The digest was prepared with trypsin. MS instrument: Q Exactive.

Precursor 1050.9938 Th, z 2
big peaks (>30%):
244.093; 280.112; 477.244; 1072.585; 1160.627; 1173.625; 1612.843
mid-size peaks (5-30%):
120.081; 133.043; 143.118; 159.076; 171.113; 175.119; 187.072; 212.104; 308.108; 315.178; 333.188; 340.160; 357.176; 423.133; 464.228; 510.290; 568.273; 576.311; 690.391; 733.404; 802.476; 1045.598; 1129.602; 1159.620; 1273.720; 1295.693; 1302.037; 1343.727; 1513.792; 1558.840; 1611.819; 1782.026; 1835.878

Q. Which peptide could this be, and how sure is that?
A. C[+57.0215]FDTSM[+15.9949]GLTPLEGLVMGTR, 0.99

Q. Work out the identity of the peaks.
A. y1 at 175.12 | y3 at 333.19 | y4 at 464.23 | y7 at 733.40 | y10 at 1072.59 | y11 at 1173.63 | y13 at 1343.73 | b2 at 308.11 | b3 at 423.13 | y3-H2O at 315.18 | a1 at 133.04 | a2 at 280.11 | internal GL-CO at 143.12 | internal GT at 159.08 | internal GL at 171.11 | internal EG at 187.07 | internal PLEGL at 510.29 | imm(F) at 120.08

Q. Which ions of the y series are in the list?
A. y1, y3, y4, y7, y10, y11 and y13.

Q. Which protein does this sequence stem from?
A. Acetate kinase (ackA, A0AA87TG05, Treponema medium), residues 223 to 241.